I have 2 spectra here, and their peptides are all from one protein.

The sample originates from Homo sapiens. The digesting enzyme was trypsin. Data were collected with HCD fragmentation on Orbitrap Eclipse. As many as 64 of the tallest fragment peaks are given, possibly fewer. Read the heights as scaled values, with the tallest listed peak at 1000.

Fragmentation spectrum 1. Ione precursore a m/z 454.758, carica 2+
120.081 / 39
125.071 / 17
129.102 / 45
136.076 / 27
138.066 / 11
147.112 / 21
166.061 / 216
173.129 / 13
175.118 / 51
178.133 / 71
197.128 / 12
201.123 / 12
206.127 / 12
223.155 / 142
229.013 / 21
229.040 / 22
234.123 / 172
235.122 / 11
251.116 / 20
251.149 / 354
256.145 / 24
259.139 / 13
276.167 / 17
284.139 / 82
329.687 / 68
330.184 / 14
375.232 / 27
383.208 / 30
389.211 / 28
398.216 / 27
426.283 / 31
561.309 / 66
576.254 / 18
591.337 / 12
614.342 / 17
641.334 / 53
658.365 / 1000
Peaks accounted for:
- y1 +R, 175.118
- y2 +T, 276.167
- y3 +V, 375.232
- y4 +W, 561.309
- y5 +P, 658.365
- y5²⁺, 329.687
- y6²⁺ +H, 398.216
- b2 +LH, 251.149
- y2-NH3, 259.139
- y5-NH3, 641.334
- y6-H2O²⁺, 389.211
- a2, 223.155
- VT-CO internal, 173.129
- VT internal, 201.123
- PW-CO internal, 256.145
- PW internal, 284.139
- PWV internal, 383.208
Possible peptides:
- LHPWVTR (confident)

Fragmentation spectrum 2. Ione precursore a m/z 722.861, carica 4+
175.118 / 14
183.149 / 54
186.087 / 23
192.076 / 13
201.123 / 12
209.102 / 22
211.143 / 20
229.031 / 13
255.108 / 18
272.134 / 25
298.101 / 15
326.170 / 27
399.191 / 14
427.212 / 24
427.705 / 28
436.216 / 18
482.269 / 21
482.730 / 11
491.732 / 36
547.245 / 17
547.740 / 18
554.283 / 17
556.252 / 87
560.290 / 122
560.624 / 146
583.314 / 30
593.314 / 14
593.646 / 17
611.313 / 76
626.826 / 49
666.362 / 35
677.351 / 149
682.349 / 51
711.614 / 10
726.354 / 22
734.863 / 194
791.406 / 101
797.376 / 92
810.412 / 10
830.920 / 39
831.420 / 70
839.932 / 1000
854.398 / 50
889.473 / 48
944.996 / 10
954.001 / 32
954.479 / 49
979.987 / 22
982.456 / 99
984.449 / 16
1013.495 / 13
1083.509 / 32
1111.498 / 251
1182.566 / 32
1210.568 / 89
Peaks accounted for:
- y1 +R, 175.118
- y6, 666.362
- y11²⁺, 583.314
- y12²⁺ +S, 626.826
- y13²⁺ +T, 677.351
- y14²⁺ +D, 734.863
- y15²⁺ +L, 791.406
- y16²⁺ +P, 839.932
- y16³⁺, 560.290
- y17²⁺ +V, 889.473
- y17³⁺, 593.314
- b2 +DR, 272.134
- b4 +PL, 482.269
- b5 +E, 611.313
- b6 +A, 682.349
- b7 +D, 797.376
- b7²⁺, 399.191
- b8 +G, 854.398
- b8²⁺, 427.705
- b9 +Q, 982.456
- b9²⁺, 491.732
- b10 +E, 1111.498
- b10²⁺, 556.252
- b11 +V, 1210.568
- y14-NH3²⁺, 726.354
- y16-H2O²⁺, 830.920
- y16-NH3²⁺, 831.420
- b2-NH3, 255.108
- b9-H2O²⁺, 482.730
- b10-H2O²⁺, 547.245
- b10-NH3²⁺, 547.740
- a10, 1083.509
- a11, 1182.566
- PL-CO internal, 183.149
- GQ internal, 186.087
- LS internal, 201.123
- PL internal, 211.143
- EVP internal, 326.170
- y16³⁺ M+1, 560.624
- y17³⁺ M+1, 593.646
Possible peptides:
- DRPLEADGQEVPLDTSGSQARPHLSGR (confident)

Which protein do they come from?
Calcium/calmodulin-dependent protein kinase kinase 2 (CAMKK2, Q96RR4).

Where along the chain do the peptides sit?
DRPLEADGQEVPLDTSGSQARPHLSGR (71-97), LHPWVTR (442-448).

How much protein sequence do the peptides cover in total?
34 of 588 residues covered (6%).